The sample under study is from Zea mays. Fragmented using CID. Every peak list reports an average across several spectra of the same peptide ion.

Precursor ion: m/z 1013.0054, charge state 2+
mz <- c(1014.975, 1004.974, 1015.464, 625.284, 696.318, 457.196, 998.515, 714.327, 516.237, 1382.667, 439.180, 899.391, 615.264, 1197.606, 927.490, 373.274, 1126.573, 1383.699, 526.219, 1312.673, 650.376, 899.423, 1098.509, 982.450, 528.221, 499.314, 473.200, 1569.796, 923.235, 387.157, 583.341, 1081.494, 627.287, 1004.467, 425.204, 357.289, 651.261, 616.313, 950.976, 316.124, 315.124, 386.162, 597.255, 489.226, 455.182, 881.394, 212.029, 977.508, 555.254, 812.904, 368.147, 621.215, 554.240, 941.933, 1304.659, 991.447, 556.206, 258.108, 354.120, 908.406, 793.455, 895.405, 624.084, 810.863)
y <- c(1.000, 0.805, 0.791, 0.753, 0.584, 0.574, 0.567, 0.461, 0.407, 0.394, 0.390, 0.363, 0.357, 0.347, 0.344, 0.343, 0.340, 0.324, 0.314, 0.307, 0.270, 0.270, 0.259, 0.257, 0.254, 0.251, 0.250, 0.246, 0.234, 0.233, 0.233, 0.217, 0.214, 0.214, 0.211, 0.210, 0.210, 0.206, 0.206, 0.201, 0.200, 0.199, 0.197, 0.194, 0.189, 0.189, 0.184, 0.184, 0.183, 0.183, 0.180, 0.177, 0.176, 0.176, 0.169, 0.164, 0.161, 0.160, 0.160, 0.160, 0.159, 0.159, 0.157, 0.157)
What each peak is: 373.274 y3, 650.376 y5, 927.490 y7, 998.515 y8, 1126.573 y9, 1197.606 y10, 1382.667 y12, 315.124 b4, 386.162 b5, 457.196 b6, 714.327 b9, 899.423 b11, 1098.509 b13, 368.147 b5-H2O, 439.180 b6-H2O, 526.219 b7-H2O, 625.284 b8-H2O, 696.318 b9-H2O, 881.394 b11-H2O, 1081.494 b13-NH3, 1004.467 parent-NH3²⁺, 258.108 int GEA
Best match: AGGEAASVANAQAYNNYLIK [secure]
PTMs: none; Elemental formula: C88H137N25O30